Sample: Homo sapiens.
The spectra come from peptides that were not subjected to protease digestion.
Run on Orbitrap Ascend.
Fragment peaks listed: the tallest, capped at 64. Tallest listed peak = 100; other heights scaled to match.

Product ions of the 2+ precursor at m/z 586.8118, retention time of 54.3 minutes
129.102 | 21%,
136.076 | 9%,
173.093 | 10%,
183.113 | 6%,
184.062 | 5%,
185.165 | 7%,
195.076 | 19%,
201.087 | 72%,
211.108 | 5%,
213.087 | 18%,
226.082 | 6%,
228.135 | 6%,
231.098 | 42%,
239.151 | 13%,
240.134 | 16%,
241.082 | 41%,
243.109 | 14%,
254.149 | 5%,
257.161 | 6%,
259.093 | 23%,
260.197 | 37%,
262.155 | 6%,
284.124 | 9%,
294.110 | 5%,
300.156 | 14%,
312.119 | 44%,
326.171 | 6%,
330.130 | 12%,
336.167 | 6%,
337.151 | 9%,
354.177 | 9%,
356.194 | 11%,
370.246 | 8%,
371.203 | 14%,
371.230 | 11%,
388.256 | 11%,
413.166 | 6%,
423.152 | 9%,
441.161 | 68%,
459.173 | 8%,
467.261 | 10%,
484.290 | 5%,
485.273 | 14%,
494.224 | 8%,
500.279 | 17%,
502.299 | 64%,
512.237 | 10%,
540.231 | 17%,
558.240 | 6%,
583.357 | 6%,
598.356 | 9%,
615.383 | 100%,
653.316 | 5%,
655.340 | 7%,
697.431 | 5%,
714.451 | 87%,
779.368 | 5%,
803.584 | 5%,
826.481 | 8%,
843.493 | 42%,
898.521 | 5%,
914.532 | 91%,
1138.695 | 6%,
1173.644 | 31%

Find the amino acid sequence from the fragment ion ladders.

In neutral form, the 2+ precursor at m/z 586.8118 has a mass of 1171.609 Da.

y ladder from the C-terminus, baseline water + proton = 19.018:
y2 260.197: +241.179 = a mass that would fit K + L/I
y3 388.256: +128.059 = Q
y4 502.299: +114.043 = N
y5 615.383: +113.084 = L/I
y6 714.451: +99.068 = V
y7 843.493: +129.042 = E
y8 914.532: +71.039 = A
Spacing between the final y ion and MH+: 258.08 = a gap consistent with E + E

b-ion ladder, read starting at the N-terminus, from a single proton (1.007):
b2 259.093: +258.086 = a gap consistent with E + E
b3 330.130: +71.037 = A
b4 459.173: +129.043 = E
b5 558.240: +99.067 = V

These singly charged ions give only part of the sequence: <258.086>AEVLNQ<241.179>. Leu and Ile weigh the same, so both are written L.

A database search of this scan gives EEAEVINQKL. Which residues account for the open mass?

The gap of 258.086 is EE, calculated 258.085.
The gap of 241.179 is KL, calculated 241.179.
Its calculated mass is 1171.608 Da, and the precursor gives 1171.609.

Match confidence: 99%
Fragment matches: internal EA-CO 173.09 | internal EA 201.09 | internal IN 228.14 | a2 231.10 | b2-H2O 241.08 | internal NQ 243.11 | internal QK 257.16 | b2 259.09 | y2 260.20 | internal AEV 300.16 | b3-H2O 312.12 | b3 330.13 | internal INQ 356.19 | y3-H2O 370.25 | internal NQK 371.20 | y3-NH3 371.23 | y3 388.26 | b4-H2O 441.16 | b4 459.17 | y4-H2O 484.29 | y4-NH3 485.27 | y4 502.30 | b5-H2O 540.23 | b5 558.24 | y5-NH3 598.36 | y5 615.38 | b6-H2O 653.32 | y6-NH3 697.43 | y6 714.45 | y7 843.49 | y8 914.53